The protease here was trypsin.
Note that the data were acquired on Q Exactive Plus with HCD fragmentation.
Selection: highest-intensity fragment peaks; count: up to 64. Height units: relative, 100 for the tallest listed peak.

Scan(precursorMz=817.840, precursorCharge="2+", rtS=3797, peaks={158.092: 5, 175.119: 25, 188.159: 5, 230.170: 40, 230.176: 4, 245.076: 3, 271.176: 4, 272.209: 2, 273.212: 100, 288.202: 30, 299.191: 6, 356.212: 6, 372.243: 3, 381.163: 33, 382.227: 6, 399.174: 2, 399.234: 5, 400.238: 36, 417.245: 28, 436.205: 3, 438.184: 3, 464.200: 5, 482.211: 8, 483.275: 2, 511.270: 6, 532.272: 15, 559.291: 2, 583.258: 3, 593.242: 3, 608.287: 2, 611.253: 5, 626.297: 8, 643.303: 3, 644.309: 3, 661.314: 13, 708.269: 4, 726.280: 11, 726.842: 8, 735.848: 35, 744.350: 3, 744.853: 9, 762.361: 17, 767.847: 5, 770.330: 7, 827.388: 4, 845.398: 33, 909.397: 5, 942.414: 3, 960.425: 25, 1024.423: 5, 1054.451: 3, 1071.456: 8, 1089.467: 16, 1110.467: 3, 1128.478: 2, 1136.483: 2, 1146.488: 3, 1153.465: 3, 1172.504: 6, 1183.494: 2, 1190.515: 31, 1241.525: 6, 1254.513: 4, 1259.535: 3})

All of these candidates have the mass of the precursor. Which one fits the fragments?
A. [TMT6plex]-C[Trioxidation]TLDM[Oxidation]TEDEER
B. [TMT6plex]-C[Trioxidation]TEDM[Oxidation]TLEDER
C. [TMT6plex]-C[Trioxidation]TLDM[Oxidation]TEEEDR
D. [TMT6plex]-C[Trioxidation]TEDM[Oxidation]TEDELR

D

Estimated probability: 0.90
Matched peaks: 158.092 is y1-NH3, 175.119 is y1, 230.170 is tag ion, 271.176 is y2-NH3, 288.202 is y2, 381.163 is b1, 399.234 is y3-H2O, 417.245 is y3, 464.200 is b2-H2O, 482.211 is b2, 532.272 is y4, 583.258 is a3, 593.242 is b3-H2O, 611.253 is b3, 643.303 is y5-H2O, 661.314 is y5, 708.269 is b4-H2O, 726.280 is b4, 744.350 is y6-H2O, 762.361 is y6, 845.398 is y7-CH4SO, 909.397 is y7, 960.425 is y8-CH4SO, 1024.423 is y8, 1089.467 is y9-CH4SO, 1153.465 is y9, 1190.515 is y10-CH4SO, 1254.513 is y10